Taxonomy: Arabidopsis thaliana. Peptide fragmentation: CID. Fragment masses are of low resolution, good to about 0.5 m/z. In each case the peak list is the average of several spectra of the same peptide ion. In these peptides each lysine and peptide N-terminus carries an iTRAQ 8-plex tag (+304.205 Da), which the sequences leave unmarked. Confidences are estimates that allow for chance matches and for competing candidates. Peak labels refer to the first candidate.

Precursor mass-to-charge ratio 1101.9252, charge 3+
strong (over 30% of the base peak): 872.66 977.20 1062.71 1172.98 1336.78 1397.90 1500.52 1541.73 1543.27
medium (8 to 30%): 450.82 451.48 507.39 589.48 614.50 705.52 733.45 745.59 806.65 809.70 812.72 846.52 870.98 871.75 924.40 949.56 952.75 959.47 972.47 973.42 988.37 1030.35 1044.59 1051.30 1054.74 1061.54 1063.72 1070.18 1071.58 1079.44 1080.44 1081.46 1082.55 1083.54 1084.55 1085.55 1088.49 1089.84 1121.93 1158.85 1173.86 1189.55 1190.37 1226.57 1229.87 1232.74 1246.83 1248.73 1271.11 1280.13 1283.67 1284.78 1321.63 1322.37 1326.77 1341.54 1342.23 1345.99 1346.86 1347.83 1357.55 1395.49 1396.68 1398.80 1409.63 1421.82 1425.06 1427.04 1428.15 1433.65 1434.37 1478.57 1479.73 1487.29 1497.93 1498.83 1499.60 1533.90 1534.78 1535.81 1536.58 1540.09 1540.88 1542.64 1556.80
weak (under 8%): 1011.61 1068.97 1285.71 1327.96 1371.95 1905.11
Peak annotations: 451.48 -> y1, 614.50 -> y2, 745.59 -> y3, 846.52 -> y4, 959.47 -> y5, 1158.85 -> y7, 1121.93 -> y19++, 705.52 -> b4, 949.56 -> b6, 1062.71 -> b7, 1246.83 -> b9, 872.66 -> b15++, 1172.98 -> b21++, 1345.99 -> b24++, 1336.78 -> b24-H2O++, 1229.87 -> y8 or b22++, 1063.72 -> b7 isotope
Assignment: EGTIMLLPSGASNPASMIAQALTMYK, probability 0.90
PTMs: only the fixed ones; Molecular formula: C131[13C]14H243N35[15N]2O43S3; Calculated mass: 3302.7538 Da; Order not fixed by the main ion series: E1-I4, M5-L6, P8-S9, G10-A15, S16-A19, Q20-A21